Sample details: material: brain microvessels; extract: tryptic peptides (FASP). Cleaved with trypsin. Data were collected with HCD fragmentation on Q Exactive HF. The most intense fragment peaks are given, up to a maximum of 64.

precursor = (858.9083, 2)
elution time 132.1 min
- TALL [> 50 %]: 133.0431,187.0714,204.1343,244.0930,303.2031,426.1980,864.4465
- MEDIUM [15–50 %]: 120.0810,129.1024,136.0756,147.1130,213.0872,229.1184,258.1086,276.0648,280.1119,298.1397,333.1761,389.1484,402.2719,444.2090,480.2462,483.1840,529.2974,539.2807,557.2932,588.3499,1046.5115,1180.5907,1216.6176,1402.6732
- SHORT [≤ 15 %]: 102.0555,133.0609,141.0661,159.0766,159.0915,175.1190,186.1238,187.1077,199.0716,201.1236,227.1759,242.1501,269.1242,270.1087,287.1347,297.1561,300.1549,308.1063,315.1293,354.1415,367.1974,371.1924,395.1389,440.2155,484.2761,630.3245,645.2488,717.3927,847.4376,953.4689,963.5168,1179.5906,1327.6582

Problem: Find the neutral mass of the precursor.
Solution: The m/z less the proton mass (1.00728), all multiplied by 2, is 1715.802 Da.

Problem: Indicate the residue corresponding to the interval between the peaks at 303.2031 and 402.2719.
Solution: Gap of 99.0688 observed, consistent with residue mass 99.0684 for valine (V).

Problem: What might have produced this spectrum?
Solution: GEGAGEGIDDVEWVVGK (99%)

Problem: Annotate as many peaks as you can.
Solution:
imm. E 102.0555
y1-H2O 129.1024
y1 147.1130
a2 159.0766
imm. W 159.0915
y2-H2O 186.1238
b2 187.0714
y2-NH3 187.1077
y2 204.1343
b3 244.0930
int(EGA) 258.1086
a4 287.1347
int(EGI) 300.1549
y3 303.2031
b4 315.1293
b5-H2O 354.1415
y4 402.2719
b6-H2O 483.1840
y5 588.3499
y6 717.3927
y9 1046.5115
y11 1216.6176
y12-H2O 1327.6582
y13 1402.6732

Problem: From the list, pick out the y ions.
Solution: y1, y2, y3, y4, y5, y6, y9, y11 and y13.

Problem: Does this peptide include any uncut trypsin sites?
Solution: No, none.

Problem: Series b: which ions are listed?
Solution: b2, b3 and b4.